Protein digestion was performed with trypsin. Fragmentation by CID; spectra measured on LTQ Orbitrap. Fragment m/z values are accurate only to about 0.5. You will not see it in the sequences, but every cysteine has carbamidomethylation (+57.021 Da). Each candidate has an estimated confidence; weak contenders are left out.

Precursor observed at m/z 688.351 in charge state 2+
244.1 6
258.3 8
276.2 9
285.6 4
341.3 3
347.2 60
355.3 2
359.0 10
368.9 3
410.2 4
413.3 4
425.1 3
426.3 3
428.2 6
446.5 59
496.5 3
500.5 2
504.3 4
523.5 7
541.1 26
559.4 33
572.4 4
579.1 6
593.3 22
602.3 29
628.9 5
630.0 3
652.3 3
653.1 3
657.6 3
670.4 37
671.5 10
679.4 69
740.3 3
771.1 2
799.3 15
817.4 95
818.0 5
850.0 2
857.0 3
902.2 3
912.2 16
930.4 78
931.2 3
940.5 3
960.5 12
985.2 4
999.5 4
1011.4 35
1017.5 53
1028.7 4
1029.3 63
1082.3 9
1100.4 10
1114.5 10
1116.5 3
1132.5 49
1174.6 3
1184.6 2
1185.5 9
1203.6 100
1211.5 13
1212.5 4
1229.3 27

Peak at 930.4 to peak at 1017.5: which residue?
The peaks are 87.1 apart, matching serine (S) with residue mass 87.0.

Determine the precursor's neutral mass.
1374.687 Da, from (m/z − 1.00728) × 2.

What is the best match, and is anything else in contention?
TAADSLEEIVAEK, 99%

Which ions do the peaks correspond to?
mz,ion
276.2,y2
347.2,y3
559.4,y5
817.4,y7
930.4,y8
1017.5,y9
1132.5,y10
1203.6,y11
602.3,y11++
244.1,b3
359.0,b4
1029.3,b10
1100.4,b11
1229.3,b12
999.5,y9-H2O
1114.5,y10-H2O
1185.5,y11-H2O
593.3,y11-H2O++
341.3,b4-H2O
799.3,b8-H2O
1082.3,b11-H2O
1211.5,b12-H2O
446.5,y4 or b5
679.4,precursor-H2O++
1212.5,b12-H2O M+1

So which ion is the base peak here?
The identity of the m/z 1203.6 peak is y11: the last 11 residues (ADSLEEIVAEK), charge 1+.

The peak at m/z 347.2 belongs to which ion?
The peak at m/z 347.2 belongs to y3, i.e. the last 3 residues (AEK), charge 1+.